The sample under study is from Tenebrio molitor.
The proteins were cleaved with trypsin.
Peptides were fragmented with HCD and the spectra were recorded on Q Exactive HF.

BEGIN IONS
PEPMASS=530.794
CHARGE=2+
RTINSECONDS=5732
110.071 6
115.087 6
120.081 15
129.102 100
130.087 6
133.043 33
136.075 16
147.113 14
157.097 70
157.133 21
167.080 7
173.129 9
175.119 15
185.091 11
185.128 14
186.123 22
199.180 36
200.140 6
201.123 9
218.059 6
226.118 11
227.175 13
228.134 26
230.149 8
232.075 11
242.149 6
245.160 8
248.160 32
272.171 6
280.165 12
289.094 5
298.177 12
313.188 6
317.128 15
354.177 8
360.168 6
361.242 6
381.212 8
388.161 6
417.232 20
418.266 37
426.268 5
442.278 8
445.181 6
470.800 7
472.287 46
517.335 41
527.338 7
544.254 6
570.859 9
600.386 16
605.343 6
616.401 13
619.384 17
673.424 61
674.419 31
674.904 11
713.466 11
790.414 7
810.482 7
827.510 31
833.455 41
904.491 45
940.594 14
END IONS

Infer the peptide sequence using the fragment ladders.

For the precursor at m/z 530.794 in charge state 2+, the neutral mass is 1059.573 Da.

y ions read from the C-terminal end; the starting point is water plus a proton (19.018):
y1 147.113: +128.095 = K
y2 248.160: +101.047 = T
y3 361.242: +113.082 = L/I
y4 418.266: +57.024 = G
y5 517.335: +99.069 = V
y6 616.401: +99.066 = V
y7 673.424: +57.023 = G
y8 833.455: +160.031 = C(+57.02)
y9 904.491: +71.036 = A
Subtracting the last y ion from MH+: 156.09 = possibly R, or G + V

b series, reading in from the N-terminus, initial value a proton (1.007):
b? 157.097: +156.090 = possibly R, or G + V
b? 228.134: +71.037 = A
b? 388.161: +160.027 = C(+57.02)
b? 445.181: +57.020 = G
b? 544.254: +99.073 = V

That gives [156.090 Da]AC[Carbamidomethyl]GVVGLTK; these steps do not settle the rest. I and L are not distinguished.

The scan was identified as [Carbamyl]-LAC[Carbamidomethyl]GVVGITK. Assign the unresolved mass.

[Carbamyl]-L weighs 156.090, for the gap of 156.090.
Peptide mass: 1059.575 Da (calculated).

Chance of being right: 90%
Peak labels:
m/z 129.102: a1
m/z 130.087: y1-NH3
m/z 133.043: imm(C(cam))
m/z 147.113: y1
m/z 157.097: b1
m/z 200.140: a2
m/z 218.059: internal C[Carbamidomethyl]G
m/z 228.134: b2
m/z 230.149: y2-H2O
m/z 232.075: internal AC[Carbamidomethyl]
m/z 248.160: y2
m/z 289.094: internal AC[Carbamidomethyl]G
m/z 313.188: internal GVVG
m/z 317.128: internal C[Carbamidomethyl]GV
m/z 360.168: a3
m/z 361.242: y3
m/z 388.161: b3
m/z 417.232: y8^2
m/z 418.266: y4
m/z 445.181: b4
m/z 517.335: y5
m/z 544.254: b5
m/z 616.401: y6
m/z 673.424: y7
m/z 833.455: y8
m/z 904.491: y9